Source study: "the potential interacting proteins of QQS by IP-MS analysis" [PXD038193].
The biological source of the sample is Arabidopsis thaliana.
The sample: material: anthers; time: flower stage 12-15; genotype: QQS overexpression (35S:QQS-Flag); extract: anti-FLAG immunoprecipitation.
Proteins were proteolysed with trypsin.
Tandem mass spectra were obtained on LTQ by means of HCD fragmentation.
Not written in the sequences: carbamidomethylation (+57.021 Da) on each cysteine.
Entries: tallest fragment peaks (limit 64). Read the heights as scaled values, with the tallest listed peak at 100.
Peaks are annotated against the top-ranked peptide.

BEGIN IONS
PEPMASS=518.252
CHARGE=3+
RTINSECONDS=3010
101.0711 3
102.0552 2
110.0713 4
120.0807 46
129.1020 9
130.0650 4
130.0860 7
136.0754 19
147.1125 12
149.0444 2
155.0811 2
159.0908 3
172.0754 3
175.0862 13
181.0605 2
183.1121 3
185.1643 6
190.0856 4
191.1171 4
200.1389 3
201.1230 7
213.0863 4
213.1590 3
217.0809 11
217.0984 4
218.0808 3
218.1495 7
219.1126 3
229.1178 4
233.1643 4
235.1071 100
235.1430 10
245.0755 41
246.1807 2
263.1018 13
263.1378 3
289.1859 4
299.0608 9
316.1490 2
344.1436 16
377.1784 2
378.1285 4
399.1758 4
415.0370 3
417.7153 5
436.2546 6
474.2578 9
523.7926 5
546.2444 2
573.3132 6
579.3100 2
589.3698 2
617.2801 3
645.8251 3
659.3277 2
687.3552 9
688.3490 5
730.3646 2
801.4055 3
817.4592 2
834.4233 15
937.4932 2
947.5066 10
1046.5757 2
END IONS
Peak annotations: 102.0552 = E immonium, 110.0713 = H immonium, 120.0807 = F immonium, 129.1020 = y1-H2O, 130.0860 = y1-NH3, 147.1125 = y1, 185.1643 = int VL-CO, 191.1171 = int FA-CO, 200.1389 = y2-H2O, 201.1230 = y2-NH3, 213.1590 = int VL, 217.0809 = int DE-CO, 218.1495 = y2, 219.1126 = int FA, 229.1178 = int EV, 235.1071 = a2, 245.0755 = int DE, 263.1018 = b2, 289.1859 = y3, 344.1436 = int DEV, 378.1285 = b3, 399.1758 = int FNH, 417.7153 = y7 2+, 436.2546 = y4, 474.2578 = y8 2+, 523.7926 = y9 2+, 546.2444 = int FNHF, 573.3132 = y5, 579.3100 = y10-H2O 2+, 645.8251 = y11 2+, 687.3552 = y6, 834.4233 = y7, 947.5066 = y8, 1046.5757 = y9
Call: DFDEVLFNHFAAK, 0.99
Formula: C73H101N17O21
Share of listed intensity explained: 75%
Cleavages seen: 11 of 12
Observed mass: 1551.734 Da
Residues whose order the peaks leave open: D1-F2